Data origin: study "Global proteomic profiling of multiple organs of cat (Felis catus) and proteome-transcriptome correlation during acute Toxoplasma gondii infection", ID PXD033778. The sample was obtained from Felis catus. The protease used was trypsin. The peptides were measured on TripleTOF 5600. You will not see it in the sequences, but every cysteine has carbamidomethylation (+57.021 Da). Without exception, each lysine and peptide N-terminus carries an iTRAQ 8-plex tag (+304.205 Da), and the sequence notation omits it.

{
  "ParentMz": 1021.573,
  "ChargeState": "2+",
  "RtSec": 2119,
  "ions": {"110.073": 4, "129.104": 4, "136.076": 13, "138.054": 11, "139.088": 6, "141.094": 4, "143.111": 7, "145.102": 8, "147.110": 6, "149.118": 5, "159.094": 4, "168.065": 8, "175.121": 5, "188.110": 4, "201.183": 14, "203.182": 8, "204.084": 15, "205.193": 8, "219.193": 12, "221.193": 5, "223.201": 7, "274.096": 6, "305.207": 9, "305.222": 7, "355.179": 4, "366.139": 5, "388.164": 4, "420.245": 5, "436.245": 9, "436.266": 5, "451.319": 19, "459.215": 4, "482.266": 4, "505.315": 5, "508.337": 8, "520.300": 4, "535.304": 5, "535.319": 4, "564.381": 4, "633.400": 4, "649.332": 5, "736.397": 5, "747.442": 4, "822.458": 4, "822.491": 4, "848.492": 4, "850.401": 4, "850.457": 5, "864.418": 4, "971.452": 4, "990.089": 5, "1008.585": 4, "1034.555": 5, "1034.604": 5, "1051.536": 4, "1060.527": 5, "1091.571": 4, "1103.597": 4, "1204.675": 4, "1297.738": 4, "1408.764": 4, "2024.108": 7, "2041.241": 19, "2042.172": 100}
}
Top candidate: MVNSNLASVEELK [probable, 90%]
Mods: only the fixed ones | Elemental formula: C74[13C]14H152N22[15N]2O28S | Calculated mass: 2041.1339 Da | Share of listed intensity explained: 11% | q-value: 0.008 | Source protein: Pyruvate dehydrogenase E1 component subunit alpha (PDHA1, A0ABI7VXN4) | Residues: 331-343 | Organism: Felis catus | Neutral mass: 2041.131 Da
Peak labels:
y1 451.32
b1 436.25
b7 1034.56
b4 736.40
y6 1008.59
b2 535.32
b8-H2O 1103.60
y4 822.49